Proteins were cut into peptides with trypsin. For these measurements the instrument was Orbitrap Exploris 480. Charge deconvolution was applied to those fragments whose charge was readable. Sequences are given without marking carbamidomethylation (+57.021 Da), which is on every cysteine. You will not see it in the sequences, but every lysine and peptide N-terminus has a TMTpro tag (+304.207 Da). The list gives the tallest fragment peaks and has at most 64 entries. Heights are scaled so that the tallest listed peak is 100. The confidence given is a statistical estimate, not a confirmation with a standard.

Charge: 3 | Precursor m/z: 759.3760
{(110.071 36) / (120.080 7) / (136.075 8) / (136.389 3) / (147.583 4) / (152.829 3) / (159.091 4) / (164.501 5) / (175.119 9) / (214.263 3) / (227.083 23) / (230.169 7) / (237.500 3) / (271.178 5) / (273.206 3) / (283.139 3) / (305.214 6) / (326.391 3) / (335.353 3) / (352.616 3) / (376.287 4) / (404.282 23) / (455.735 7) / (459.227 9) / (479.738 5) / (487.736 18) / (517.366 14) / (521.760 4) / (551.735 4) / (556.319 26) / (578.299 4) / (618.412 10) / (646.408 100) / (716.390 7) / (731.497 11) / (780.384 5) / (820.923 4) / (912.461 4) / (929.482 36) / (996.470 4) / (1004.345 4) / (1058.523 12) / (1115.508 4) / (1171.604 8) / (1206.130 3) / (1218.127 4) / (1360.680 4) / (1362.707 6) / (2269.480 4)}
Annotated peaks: 110.07 (H immonium), 120.08 (F immonium), 175.12 (y1), 283.14 (PGQ internal), 305.21 (intact tag), 459.23 (b5(2+)), 487.74 (b6(2+)), 556.32 (y5), 716.39 (b4-CH4SO), 780.38 (b4), 912.46 (y8-NH3), 929.48 (y8), 1058.52 (y9), 1171.60 (y10)
Proposed peptides:
  M[Oxidation]AEQHGMIEPFEPGQVR [0.99]
PTMs: oxidation on M1; Monoisotopic mass: 2275.1050 Da; Mass error: +0.5 ppm; Order not fixed by the main ion series: M1-Q4, P10-E12, P13-V16